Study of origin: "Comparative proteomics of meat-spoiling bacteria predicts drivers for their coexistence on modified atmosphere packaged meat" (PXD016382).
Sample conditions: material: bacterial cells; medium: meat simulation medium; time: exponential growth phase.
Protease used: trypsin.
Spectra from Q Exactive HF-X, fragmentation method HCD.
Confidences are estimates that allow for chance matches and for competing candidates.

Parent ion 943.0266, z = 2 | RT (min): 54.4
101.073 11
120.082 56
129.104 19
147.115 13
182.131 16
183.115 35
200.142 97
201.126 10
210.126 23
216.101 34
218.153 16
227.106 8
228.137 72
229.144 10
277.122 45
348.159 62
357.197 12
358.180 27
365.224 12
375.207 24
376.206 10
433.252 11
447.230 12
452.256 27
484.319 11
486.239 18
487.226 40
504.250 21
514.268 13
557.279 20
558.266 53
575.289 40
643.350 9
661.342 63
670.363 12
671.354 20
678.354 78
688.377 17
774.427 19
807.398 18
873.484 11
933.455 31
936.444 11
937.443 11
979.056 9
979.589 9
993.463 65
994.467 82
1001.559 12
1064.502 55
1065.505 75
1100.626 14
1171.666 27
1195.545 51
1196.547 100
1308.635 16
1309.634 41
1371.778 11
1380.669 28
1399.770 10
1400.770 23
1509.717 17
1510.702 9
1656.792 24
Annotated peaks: y1 +K (147.115), y6 (661.342), y7 +L (774.427), y9 +QV (1001.559), y10 +V (1100.626), y11 +A (1171.666), y13 +SI (1371.778), b2 +SQ (216.101), b5 +INA (514.268), y1-H2O (129.104), immonium Q (101.073)
Call: SQINASIAVQVLPMTANK 0.90
Modified residues: none
Elemental formula: C81H141N23O26S
Monoisotopic mass: 1884.0139 Da
Error: +13.1 ppm
Matched intensity: 13%
Cleavages seen: 8 of 17
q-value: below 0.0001
Stretches of unproven order: S1-Q2, I3-A5, S6-I7, Q10-V11, P13-N17
Probable co-eluting peptide: QVFEAIMAGEEPESFAK, charge 2, m/z 941.96; its peaks: y2 (218.153), b2 (228.137), y3 (365.224), b3 (375.207), y4 (452.256), b4 (504.250), b5 (575.289), y6 (678.354), b6 (688.377), y7 (807.398), y8 (936.444), y9 (993.463), y10 (1064.502), y11 (1195.545), y12 (1308.635)